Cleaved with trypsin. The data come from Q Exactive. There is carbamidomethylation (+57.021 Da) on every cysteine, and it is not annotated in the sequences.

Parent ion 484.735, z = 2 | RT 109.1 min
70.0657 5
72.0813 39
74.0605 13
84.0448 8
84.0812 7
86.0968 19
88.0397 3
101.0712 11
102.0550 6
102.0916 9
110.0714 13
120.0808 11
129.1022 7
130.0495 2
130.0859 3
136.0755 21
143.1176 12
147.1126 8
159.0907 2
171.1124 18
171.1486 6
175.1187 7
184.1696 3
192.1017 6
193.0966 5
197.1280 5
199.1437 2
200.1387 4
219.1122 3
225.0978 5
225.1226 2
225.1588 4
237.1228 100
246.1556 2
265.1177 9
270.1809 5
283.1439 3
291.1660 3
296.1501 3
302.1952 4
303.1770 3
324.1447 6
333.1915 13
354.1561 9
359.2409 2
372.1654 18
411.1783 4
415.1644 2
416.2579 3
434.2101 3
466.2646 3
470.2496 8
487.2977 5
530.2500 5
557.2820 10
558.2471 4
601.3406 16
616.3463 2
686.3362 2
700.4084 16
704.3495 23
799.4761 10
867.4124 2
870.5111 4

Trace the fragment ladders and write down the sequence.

The precursor has m/z 484.735 and charge 2+, which gives a neutral mass of 967.455 Da.

y ladder from the C-terminus, baseline water + proton = 19.018:
y1 147.1126: +128.0948 = K
y2 333.1915: +186.0789 = W
y3 470.2496: +137.0581 = H
y4 557.2820: +87.0324 = S
y5 704.3495: +147.0675 = F
y6 867.4124: +163.0629 = Y
Going from the last y ion to the whole peptide (MH+): 101.05 = T

The assignment is TYFSHWK, and calculation gives its mass as 967.455 Da.

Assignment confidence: high, 99%
Ions assigned:
74.0605,a1
84.0812,imm(K-NH3)
110.0714,imm(H)
120.0808,imm(F)
129.1022,y1-H2O
130.0859,y1-NH3
136.0755,imm(Y)
147.1126,y1
159.0907,imm(W)
225.0978,internal-SH
237.1228,a2
265.1177,b2
296.1501,internal-HW-CO
324.1447,internal-HW
333.1915,y2
354.1561,internal-FSH-H2O
372.1654,internal-FSH
411.1783,internal-SHW
434.2101,y6++
470.2496,y3
557.2820,y4
558.2471,internal-FSHW
686.3362,y5-H2O
704.3495,y5
867.4124,y6